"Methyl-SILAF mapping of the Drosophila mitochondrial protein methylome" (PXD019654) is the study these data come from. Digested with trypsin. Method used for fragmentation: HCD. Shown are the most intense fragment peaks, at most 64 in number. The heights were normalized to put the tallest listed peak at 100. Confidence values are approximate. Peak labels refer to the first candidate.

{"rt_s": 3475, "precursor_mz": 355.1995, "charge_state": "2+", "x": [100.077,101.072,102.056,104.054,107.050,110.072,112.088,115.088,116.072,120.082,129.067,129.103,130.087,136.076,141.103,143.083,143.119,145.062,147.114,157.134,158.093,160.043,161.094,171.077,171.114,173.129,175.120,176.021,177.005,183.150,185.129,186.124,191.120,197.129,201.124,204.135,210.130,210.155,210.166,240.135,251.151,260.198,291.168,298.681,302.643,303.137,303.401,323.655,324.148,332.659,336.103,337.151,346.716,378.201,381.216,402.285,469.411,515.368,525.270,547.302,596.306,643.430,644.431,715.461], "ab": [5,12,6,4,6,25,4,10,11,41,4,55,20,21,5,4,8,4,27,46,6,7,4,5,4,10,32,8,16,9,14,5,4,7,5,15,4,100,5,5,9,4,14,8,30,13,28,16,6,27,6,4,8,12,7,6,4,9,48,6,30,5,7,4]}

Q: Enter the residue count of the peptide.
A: Length: 7 residues.

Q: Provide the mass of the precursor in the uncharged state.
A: The neutral mass is 708.384 Da, from (m/z − 1.00728) × 2.

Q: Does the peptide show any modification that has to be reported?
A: No reportable modification.

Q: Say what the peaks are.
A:
m/z 147.114: y1
m/z 204.135: y2
m/z 291.168: y3
m/z 378.201: y4
m/z 525.270: y5
m/z 596.306: y6
m/z 185.129: b2
m/z 129.103: y1-H2O
m/z 130.087: y1-NH3
m/z 186.124: y2-H2O
m/z 157.134: a2
m/z 120.082: imm F

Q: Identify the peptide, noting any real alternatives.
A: {"LAFSSGK": "firm, 99%"}

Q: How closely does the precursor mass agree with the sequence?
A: Using the theoretical m/z of 355.1976, one obtains an error of +5.4 ppm.